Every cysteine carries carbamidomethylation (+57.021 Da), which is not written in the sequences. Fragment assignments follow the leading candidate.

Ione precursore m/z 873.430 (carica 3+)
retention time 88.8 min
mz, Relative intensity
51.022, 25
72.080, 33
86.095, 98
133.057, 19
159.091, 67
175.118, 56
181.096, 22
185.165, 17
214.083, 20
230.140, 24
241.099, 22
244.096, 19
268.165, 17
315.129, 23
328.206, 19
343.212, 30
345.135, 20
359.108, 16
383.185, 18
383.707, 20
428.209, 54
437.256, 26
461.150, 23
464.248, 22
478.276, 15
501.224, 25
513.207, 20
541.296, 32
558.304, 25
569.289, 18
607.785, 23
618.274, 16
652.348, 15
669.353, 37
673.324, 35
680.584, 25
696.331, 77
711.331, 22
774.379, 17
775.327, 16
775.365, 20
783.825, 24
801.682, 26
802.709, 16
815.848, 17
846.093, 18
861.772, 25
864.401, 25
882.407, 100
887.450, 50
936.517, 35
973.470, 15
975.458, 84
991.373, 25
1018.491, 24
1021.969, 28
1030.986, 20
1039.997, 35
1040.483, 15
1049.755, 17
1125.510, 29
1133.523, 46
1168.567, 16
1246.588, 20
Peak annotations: 72.080 imm. V, 86.095 imm. L/I, 159.091 imm. W, 175.118 y1, 268.165 int PGL, 315.129 int NEA, 428.209 b4, 437.256 y3, 541.296 b5, 618.274 y10-H2O++, 669.353 b6, 696.331 y6, 783.825 y13-NH3++, 864.401 y7-H2O, 882.407 y7, 936.517 b9, 975.458 y17++, 1030.986 y18-NH3++, 1125.510 y9
Putative peptide: LNEAIQPGLVNTDQGWWGSDYVR
Match confidence: strong
Also possible: n/a
Mods: none | Calculated monoisotopic mass: 2617.2561 Da | Precursor neutral mass: 2617.268 Da | Residues whose order the peaks leave open: L1-A4, P7-L9, V10-Q14, G15-W16, G18-D20, Y21-V22
Looks chimeric with: GGGSELLDMLTDTNPAR, 2+, precursor 873.92. Ions: 673.324 y6, 887.450 y8, 1018.491 y9, 1133.523 y10

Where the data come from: Source species: Haloferax mediterranei ATCC 33500. Recorded for this sample: strain: R-4 (ATCC 33500); material: membrane fraction (detergent micelles); genotype: wild type; treatment: anaerobic with 50 mM nitrate (denitrifying); time: 6 days anaerobic incubation; medium: 20% salt water with 0.5% yeast extract; extract: Triton X-100 solubilised membrane proteins; method: reversed-phase peptide LC, positive ESI QTOF, Auto MS/MS. The protein sample was treated with trypsin for digestion. Precursors were fragmented using CID.